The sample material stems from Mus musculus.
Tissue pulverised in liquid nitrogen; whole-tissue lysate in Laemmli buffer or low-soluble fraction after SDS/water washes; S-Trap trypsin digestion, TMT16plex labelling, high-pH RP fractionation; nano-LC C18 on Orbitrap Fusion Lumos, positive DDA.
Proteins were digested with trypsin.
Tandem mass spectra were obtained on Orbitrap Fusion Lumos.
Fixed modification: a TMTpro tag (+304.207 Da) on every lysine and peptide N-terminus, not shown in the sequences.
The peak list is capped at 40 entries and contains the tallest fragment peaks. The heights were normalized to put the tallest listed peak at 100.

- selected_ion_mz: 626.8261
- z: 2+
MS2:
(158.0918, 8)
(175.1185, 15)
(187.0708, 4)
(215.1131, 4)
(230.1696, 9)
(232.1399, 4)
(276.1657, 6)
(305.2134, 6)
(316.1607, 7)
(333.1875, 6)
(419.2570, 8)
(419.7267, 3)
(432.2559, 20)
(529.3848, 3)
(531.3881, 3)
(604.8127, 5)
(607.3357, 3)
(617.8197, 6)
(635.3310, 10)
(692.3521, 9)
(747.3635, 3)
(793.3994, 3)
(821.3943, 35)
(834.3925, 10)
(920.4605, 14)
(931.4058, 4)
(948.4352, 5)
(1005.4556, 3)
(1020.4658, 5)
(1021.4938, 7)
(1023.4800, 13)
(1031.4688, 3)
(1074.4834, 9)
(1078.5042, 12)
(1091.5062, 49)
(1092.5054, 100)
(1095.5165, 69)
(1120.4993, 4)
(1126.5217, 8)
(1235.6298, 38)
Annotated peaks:
158.0918  y1-17
175.1185  y1
215.1131  y2-17
232.1399  y2
305.2134  tag ion
316.1607  y3-17
333.1875  y3
419.2570  b1
432.2559  y4
607.3357  a3
617.8197  precursor-18^2
635.3310  b3
692.3521  b4
747.3635  y7
793.3994  a5
821.3943  b5
834.3925  y8
920.4605  b6
Best candidate: NSEGEVTGR, 99%
Modified residues: only the fixed ones
Intensity explained: 32%
Backbone bonds with an ion: 8 of 8
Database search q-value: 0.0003
Neutral mass: 1251.638 Da